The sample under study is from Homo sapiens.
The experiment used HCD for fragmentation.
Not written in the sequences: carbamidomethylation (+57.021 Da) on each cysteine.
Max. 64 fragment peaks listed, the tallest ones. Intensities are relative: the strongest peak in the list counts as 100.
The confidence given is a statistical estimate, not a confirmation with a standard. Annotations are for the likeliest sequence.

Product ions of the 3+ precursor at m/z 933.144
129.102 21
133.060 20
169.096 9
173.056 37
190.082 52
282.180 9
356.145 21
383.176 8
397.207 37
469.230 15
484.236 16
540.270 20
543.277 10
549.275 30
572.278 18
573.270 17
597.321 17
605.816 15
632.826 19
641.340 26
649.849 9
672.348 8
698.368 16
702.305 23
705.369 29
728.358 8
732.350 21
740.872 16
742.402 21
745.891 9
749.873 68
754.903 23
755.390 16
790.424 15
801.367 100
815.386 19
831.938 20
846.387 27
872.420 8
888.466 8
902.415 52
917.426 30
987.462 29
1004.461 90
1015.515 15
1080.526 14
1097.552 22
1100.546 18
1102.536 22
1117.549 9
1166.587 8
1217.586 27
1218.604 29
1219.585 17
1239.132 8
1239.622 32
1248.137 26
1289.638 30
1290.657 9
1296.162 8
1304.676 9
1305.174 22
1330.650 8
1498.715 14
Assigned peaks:
133.060 y1
190.082 y2
732.350 y7
846.387 y8
917.426 y9
1004.461 y10
1117.549 y11
1218.604 y12
1289.638 y13
742.402 b7
1097.552 b10
549.275 b10^2
605.816 b11^2
641.340 b12^2
705.369 b13^2
754.903 b14^2
790.424 b15^2
1248.137 b24^2
1304.676 b25^2
173.056 y2-17
543.277 y5-17
749.873 y15-18^2
1080.526 b10-17
540.270 b10-18^2
632.826 b12-17^2
745.891 b14-18^2
831.938 b16-18^2
888.466 b17-18^2
1239.132 b24-18^2
1239.622 b24-17^2
1296.162 b25-17^2
356.145 int(PEE)
469.230 int(PEEI)
1305.174 b25^2 13C
Match: QSKPVTTPEEIAQVATISANGDKEIGN
Match probability: 0.99
Mods: none
Chemical formula: C118H197N33O45
Calculated mass: 2796.4141 Da
Bonds covered: 15 of 26
Taxon: Homo sapiens
Order not shown by the fragments: Q1-T7, P8-E10, G21-E24